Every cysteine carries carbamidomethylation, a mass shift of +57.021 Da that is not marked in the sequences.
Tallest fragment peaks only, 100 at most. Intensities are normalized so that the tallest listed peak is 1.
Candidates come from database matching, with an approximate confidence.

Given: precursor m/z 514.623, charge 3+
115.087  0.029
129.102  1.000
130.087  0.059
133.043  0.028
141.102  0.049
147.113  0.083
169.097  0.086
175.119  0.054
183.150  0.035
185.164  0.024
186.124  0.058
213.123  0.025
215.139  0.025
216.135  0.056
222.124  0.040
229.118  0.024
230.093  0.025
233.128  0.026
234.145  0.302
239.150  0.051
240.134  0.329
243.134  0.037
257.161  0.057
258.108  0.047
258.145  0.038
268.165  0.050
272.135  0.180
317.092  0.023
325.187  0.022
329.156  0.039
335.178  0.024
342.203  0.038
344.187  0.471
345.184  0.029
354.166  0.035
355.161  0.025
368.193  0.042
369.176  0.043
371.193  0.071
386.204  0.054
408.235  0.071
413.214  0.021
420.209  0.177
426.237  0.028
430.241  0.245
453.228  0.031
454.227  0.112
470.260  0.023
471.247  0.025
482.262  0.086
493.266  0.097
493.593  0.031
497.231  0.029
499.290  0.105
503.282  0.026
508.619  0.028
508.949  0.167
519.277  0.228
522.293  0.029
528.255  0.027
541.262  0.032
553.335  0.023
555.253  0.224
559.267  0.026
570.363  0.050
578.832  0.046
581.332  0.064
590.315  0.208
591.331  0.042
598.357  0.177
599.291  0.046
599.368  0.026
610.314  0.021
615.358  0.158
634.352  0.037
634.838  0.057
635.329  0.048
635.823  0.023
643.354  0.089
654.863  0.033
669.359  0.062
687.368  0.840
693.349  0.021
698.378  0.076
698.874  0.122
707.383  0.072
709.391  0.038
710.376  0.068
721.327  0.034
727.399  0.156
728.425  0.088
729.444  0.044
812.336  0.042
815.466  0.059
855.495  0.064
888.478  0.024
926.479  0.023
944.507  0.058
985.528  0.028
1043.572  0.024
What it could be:
1) KQELVEKPAVGESK, probability 0.99
Modified residues: none | Chemical formula: C67H116N18O23 | Monoisotopic mass: 1540.8461 Da
Fragment assignments: 129.102 -> y1-H2O | 130.087 -> y1-NH3 | 141.102 -> internal-PA-CO | 147.113 -> y1 | 169.097 -> internal-PA | 215.139 -> internal-EL-CO | 216.135 -> y2-H2O | 229.118 -> internal-VE | 234.145 -> y2 | 239.150 -> b2-H2O | 240.134 -> b2-NH3 | 243.134 -> internal-EL | 257.161 -> b2 | 258.108 -> internal-QE | 258.145 -> internal-EK | 268.165 -> internal-PAV | 325.187 -> internal-PAVG | 335.178 -> y7-H2O++ | 342.203 -> internal-ELV | 344.187 -> y7++ | 368.193 -> b3-H2O | 369.176 -> b3-NH3 | 371.193 -> internal-QEL | 386.204 -> b3 | 408.235 -> y8++ | 420.209 -> y4 | 426.237 -> internal-EKPA | 454.227 -> internal-PAVGE | 470.260 -> internal-QELV | 471.247 -> internal-ELVE | 482.262 -> b4-NH3 | 499.290 -> b4 | 508.619 -> parent-H2O+++ | 508.949 -> parent-NH3+++ | 519.277 -> y5 | 522.293 -> y10++ | 541.262 -> internal-PAVGES | 570.363 -> a5 | 578.832 -> y11++ | 581.332 -> b5-NH3 | 590.315 -> y6 | 598.357 -> b5 | 634.352 -> y12-H2O++ | 634.838 -> y12-NH3++ | 643.354 -> y12++ | 654.863 -> b12++ | 669.359 -> y7-H2O | 687.368 -> y7 | 698.378 -> b13++ | 698.874 -> y13-NH3++ | 707.383 -> y13++ | 709.391 -> b6-H2O | 710.376 -> b6-NH3 | 727.399 -> b6 | 815.466 -> y8 | 855.495 -> b7 | 944.507 -> y9 | 1043.572 -> y10

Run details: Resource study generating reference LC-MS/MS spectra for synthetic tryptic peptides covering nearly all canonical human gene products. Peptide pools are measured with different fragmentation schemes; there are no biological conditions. Experimental condition: run type: standard. These are HCD spectra. No biological sample was used; the peptides were synthesised.